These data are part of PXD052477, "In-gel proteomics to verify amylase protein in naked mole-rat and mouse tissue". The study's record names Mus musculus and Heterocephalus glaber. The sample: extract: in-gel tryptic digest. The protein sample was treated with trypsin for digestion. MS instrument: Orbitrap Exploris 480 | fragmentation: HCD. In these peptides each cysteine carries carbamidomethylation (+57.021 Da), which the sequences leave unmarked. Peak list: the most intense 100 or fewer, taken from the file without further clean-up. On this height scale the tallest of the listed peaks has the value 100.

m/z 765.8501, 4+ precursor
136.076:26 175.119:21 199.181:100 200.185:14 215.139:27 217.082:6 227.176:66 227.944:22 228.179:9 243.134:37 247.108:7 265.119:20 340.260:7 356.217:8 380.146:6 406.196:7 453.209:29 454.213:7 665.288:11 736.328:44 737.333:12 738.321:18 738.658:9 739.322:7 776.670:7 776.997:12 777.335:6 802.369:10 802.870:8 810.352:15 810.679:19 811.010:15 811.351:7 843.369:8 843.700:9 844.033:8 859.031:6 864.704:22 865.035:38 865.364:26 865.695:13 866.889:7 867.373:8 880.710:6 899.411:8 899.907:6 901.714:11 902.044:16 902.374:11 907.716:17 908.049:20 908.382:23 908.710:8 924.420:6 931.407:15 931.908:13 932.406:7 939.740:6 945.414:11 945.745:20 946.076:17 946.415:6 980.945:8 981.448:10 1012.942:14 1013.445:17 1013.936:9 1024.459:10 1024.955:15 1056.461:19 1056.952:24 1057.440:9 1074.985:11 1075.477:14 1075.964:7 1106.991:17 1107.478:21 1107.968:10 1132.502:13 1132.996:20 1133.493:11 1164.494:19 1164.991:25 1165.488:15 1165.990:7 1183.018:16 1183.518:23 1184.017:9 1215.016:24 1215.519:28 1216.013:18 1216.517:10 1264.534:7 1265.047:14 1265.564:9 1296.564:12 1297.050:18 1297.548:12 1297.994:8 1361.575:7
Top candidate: LLLEYTDTSYEEKRYTM[Oxidation]GDAPDYDR
Probability correct: 99%
Not ruled out: nothing close
PTMs: oxidation on M17 | Formula: C133H198N32O49S | Theoretical neutral mass: 3059.3706 Da | Bond coverage: 16 of 24 | Residues the ladder does not order: R14-D19, P21-D22, Y23-D24
Peaks accounted for: Y immonium 136.076; y1 175.119; a2 199.181; a2 iso1 200.185; internal LE-CO 215.139; internal TD 217.082; b2 227.176; b2 iso1 228.179; internal LE 243.134; internal YT-H2O 247.108; internal YT 265.119; b3 340.260; internal LLE 356.217; internal YTD 380.146; internal LEY 406.196; y3 453.209; y3 iso1 454.213; y5 665.288; y6 736.328; y6 iso1 737.333; y12++ 738.321; y19+++ 776.670; y13++ 802.369; y13++ iso1 802.870; y20+++ 810.352; y20+++ iso1 810.679; y20+++ iso2 811.010; y20+++ iso3 811.351; y21+++ 864.704; y21+++ iso1 865.035; y21+++ iso2 865.364; y21+++ iso3 865.695; y14++ 866.889; y15-CH4SO++ 899.411; y15-CH4SO++ iso1 899.907; y22+++ 907.716; y22+++ iso1 908.049; y22+++ iso2 908.382; y22+++ iso3 908.710; y15++ 931.407; y15++ iso1 931.908; y15++ iso2 932.406; y23+++ 945.414; y23+++ iso1 945.745; y23+++ iso2 946.076; y23+++ iso3 946.415; y16-CH4SO++ 980.945; y16-CH4SO++ iso1 981.448; y16++ 1012.942; y16++ iso1 1013.445; y17-CH4SO++ 1024.459; y17-CH4SO++ iso1 1024.955; y17++ 1056.461; y18-CH4SO++ 1074.985; y18++ 1106.991; y19-CH4SO++ 1132.502; y19-CH4SO++ iso1 1132.996; y19-CH4SO++ iso2 1133.493; y19++ 1164.494; y19++ iso1 1164.991; y19++ iso2 1165.488; y19++ iso3 1165.990; y20-CH4SO++ 1183.018; y20-CH4SO++ iso1 1183.518; y20-CH4SO++ iso2 1184.017; y20++ 1215.016; y20++ iso1 1215.519; y20++ iso2 1216.013; y20++ iso3 1216.517; y21++ 1296.564